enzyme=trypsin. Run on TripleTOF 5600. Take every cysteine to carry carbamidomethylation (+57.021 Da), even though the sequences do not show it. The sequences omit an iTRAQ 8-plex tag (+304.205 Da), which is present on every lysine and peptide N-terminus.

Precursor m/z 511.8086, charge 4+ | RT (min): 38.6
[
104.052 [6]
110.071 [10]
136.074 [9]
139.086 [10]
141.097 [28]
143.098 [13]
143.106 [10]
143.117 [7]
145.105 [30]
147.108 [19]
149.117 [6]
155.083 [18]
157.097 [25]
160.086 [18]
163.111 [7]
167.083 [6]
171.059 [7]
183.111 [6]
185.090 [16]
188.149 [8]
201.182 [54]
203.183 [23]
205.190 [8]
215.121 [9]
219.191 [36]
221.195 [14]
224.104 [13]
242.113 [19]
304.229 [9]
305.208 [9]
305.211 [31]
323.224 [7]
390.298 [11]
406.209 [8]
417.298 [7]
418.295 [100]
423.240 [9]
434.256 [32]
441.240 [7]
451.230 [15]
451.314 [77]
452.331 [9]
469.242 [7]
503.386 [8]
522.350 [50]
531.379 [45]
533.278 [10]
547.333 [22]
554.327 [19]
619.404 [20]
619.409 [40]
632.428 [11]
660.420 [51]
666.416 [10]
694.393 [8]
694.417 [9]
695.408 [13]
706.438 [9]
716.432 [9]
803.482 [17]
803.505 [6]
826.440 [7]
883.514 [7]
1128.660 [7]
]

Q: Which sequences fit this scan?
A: LLEPGSLGGIPSPAK (confidence 0.99)

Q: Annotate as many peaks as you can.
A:
- 224.104: int PGS-H2O
- 242.113: int PGS
- 305.211: tag ion
- 390.298: a1
- 418.295: b1
- 451.314: y1
- 469.242: int PGSLGG
- 503.386: a2
- 522.350: y2
- 531.379: b2
- 619.409: y3
- 632.428: a3
- 660.420: b3
- 706.438: y4
- 803.482: y5
- 883.514: b6-H2O
- 1128.660: b9

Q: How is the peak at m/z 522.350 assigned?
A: Assignment for m/z 522.350: y2, i.e. the last 2 residues (AK), charge 1+.

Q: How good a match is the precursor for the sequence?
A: The theoretical m/z is 511.8120, which gives an error of -6.7 ppm.